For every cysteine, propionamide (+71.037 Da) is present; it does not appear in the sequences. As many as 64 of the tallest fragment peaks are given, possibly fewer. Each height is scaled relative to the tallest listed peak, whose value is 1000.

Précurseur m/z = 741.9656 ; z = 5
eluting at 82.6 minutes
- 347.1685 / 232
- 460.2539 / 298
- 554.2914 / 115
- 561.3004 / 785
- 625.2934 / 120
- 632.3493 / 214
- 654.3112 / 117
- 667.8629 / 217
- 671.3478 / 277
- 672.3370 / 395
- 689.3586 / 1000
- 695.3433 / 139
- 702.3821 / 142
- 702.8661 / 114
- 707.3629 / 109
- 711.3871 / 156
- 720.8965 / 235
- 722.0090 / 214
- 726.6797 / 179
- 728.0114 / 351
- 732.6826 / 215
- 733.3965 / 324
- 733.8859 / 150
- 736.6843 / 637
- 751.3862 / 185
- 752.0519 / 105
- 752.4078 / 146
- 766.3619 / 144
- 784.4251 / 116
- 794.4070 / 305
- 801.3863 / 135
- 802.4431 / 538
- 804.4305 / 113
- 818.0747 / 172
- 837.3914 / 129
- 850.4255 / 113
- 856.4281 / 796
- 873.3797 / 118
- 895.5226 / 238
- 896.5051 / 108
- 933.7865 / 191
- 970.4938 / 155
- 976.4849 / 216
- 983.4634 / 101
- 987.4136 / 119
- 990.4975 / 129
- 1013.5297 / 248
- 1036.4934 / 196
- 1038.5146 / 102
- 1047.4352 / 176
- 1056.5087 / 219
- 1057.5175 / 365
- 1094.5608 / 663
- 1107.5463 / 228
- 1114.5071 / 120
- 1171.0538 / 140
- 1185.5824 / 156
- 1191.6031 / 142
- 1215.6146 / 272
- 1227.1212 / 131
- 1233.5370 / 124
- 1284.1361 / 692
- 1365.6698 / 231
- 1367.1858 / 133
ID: LLLFDRHPDGVASVSFRDPEEADYCIQTLDGR 0.99
Molecular formula: C162H249N45O53S | Cleavages seen: 18 of 31 | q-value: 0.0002 | Protein: 17S U2 SnRNP complex component HTATSF1 (HTATSF1, O43719) | Residues: 304-335 | Protein's organism: Homo sapiens | Observed mass: 3704.792 Da | Order not shown by the fragments: L1-R6, P8-D9, G10-V11, V14-S15, F16-D18, P19-E20, D30-R32
Peak annotations:
- y3, 347.1685
- y4, 460.2539
- b9^2, 554.2914
- y5, 561.3004
- b11^2, 632.3493
- y11-H2O^2, 654.3112
- b12^2, 667.8629
- y6-H2O, 671.3478
- y6-NH3, 672.3370
- y6, 689.3586
- b13-H2O^2, 702.3821
- b13-NH3^2, 702.8661
- b13^2, 711.3871
- b20^3, 751.3862
- b14-NH3^2, 752.4078
- y7-H2O, 784.4251
- b21^3, 794.4070
- y7, 802.4431
- b15^2, 804.4305
- b22^3, 818.0747
- b23^3, 856.4281
- b7, 895.5226
- y8, 976.4849
- y26^3, 983.4634
- b18^2, 1013.5297
- b23^2, 1284.1361
- b24^2, 1365.6698

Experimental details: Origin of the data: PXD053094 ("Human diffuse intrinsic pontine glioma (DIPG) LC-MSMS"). Sample organism: Homo sapiens. Recorded for this sample: material: anti-Flag immunoprecipitate from whole-cell lysate; extract: Flag affinity pull-down, SDS-PAGE gel bands. The peptides come from proteins digested with trypsin. Instrument: Q Exactive HF; fragmentation: HCD.